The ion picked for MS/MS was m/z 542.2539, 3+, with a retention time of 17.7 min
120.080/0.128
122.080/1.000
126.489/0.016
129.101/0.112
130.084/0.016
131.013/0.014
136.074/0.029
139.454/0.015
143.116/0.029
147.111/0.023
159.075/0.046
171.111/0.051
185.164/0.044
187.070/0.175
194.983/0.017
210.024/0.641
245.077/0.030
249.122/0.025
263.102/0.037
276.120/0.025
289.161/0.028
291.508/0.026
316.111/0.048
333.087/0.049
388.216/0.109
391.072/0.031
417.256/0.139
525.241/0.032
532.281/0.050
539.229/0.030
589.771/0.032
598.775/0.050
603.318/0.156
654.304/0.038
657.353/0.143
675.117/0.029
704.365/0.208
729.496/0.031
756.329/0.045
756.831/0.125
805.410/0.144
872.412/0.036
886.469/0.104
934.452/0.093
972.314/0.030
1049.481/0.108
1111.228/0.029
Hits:
* LGEEFDETTADNRK, 99%
PTMs: none | Elemental formula: C67H105N19O28 | Theoretical neutral mass: 1623.7376 Da | Matched intensity: 33% | Taxon: Homo sapiens | Neutral mass: 1623.740 Da | Stretches of unproven order: N12-R13
Peak annotations:
120.080: Imm-F
129.101: y1-H2O
130.084: y1-NH3
143.116: a2
147.111: y1
171.111: b2
316.111: int(GEE)
417.256: y3
525.241: y9^2
532.281: y4
589.771: y10-H2O^2
598.775: y10^2
603.318: y5
704.365: y6
756.329: y13^2
805.410: y7
934.452: y8
1049.481: y9

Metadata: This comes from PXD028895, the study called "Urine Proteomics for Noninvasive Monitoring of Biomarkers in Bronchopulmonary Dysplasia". Biological source: Homo sapiens. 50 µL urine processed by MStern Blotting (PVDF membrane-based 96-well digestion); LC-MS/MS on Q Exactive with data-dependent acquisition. Protein cleavage by trypsin. Instrument: Q Exactive; fragmentation: HCD.